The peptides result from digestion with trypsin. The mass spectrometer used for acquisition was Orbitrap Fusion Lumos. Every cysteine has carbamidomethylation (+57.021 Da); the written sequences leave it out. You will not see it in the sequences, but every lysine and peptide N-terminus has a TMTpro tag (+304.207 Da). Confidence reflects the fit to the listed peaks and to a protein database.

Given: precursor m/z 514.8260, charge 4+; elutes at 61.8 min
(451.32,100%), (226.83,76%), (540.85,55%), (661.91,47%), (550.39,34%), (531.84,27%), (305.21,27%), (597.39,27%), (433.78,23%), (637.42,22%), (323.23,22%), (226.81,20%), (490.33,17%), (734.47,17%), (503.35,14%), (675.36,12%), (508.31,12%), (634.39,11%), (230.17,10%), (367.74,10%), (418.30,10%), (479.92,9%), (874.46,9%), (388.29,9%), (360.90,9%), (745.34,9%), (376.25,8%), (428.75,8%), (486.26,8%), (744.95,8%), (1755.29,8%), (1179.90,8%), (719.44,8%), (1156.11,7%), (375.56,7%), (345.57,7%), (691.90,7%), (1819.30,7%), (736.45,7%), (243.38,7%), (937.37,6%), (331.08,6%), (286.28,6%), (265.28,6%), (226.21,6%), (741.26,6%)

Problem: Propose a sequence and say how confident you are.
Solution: EKLTIEPSVK 0.99

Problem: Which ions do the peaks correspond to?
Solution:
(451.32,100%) [y1], (226.83,76%) [unknown], (540.85,55%) [b4^2+], (661.91,47%) [b6^2+], (550.39,34%) [y2], (531.84,27%) [b4-18^2+], (305.21,27%) [intact tag], (597.39,27%) [b5^2+], (433.78,23%) [b2^2+], (637.42,22%) [y3], (323.23,22%) [unknown], (226.81,20%) [unknown], (490.33,17%) [b3^2+], (734.47,17%) [y4], (503.35,14%) [unknown], (675.36,12%) [unknown], (508.31,12%) [unknown], (634.39,11%) [unknown], (230.17,10%) [unknown], (367.74,10%) [y4^2+], (418.30,10%) [unknown], (479.92,9%) [unknown], (874.46,9%) [unknown], (388.29,9%) [unknown], (360.90,9%) [unknown], (745.34,9%) [unknown], (376.25,8%) [unknown], (428.75,8%) [unknown], (486.26,8%) [unknown], (744.95,8%) [b8-18^2+], (1755.29,8%) [unknown], (1179.90,8%) [unknown], (719.44,8%) [unknown], (1156.11,7%) [unknown], (375.56,7%) [unknown], (345.57,7%) [unknown], (691.90,7%) [unknown], (1819.30,7%) [unknown], (736.45,7%) [unknown], (243.38,7%) [unknown], (937.37,6%) [unknown], (331.08,6%) [unknown], (286.28,6%) [unknown], (265.28,6%) [unknown], (226.21,6%) [unknown], (741.26,6%) [unknown]

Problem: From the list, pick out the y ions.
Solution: y1, y2, y3 and y4.

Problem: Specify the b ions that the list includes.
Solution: b2, b3, b4, b5 and b6.

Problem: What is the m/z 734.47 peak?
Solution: The identity of the m/z 734.47 peak is y4: the last 4 residues (PSVK), charge 1+.

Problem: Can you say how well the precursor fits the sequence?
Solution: A theoretical m/z of 514.8263 puts the error at -0.6 ppm.